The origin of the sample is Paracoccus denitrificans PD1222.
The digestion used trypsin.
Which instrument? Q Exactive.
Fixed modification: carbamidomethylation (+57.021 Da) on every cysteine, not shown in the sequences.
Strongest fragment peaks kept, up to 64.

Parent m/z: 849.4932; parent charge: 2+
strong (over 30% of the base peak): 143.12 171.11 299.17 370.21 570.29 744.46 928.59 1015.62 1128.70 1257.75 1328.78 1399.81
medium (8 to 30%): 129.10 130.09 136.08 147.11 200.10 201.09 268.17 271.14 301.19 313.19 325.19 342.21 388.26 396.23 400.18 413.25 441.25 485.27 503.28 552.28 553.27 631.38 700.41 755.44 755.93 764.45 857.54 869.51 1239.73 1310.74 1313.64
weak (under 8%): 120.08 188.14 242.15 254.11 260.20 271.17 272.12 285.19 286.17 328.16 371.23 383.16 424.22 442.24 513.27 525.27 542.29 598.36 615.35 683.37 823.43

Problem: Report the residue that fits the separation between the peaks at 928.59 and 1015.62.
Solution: A residue mass of 87.03, that of serine (S), matches the observed gap of 87.03.

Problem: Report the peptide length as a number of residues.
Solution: The peptide has 16 residues.

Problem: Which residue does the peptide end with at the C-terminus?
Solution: Lysine, symbol K.

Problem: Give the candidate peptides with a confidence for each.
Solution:
1. GIQAAEISAILKDQIK	99%

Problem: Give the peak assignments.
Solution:
y1+	147.11
y2+	260.20
y3+	388.26
y4+	503.28
y5+	631.38
y6+	744.46
y7+	857.54
y8+	928.59
y9+	1015.62
y10+	1128.70
y11+	1257.75
y12+	1328.78
y13+	1399.81
y13++	700.41
y14++	764.45
b2+	171.11
b3+	299.17
b4+	370.21
b5+	441.25
b6+	570.29
b7+	683.37
b12++	598.36
b13+	1310.74
y1-H2O+	129.10
y1-NH3+	130.09
y3-NH3+	371.23
y4-H2O+	485.27
y11-H2O+	1239.73
y14-H2O++	755.44
y14-NH3++	755.93
b5-NH3+	424.22
b6-H2O+	552.28
b6-NH3+	553.27
b9-H2O+	823.43
a2+	143.12
a3+	271.17
a4+	342.21
a5+	413.25
a6+	542.29
internal-QA	200.10
internal-AE	201.09
internal-IQ	242.15
internal-AAE-H2O	254.11
internal-QAA	271.14
internal-AAE	272.12
internal-IQA	313.19
internal-QAAE	400.18

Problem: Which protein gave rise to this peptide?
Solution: ATP synthase subunit alpha (atpA, A1B8N8), residues 2 to 17.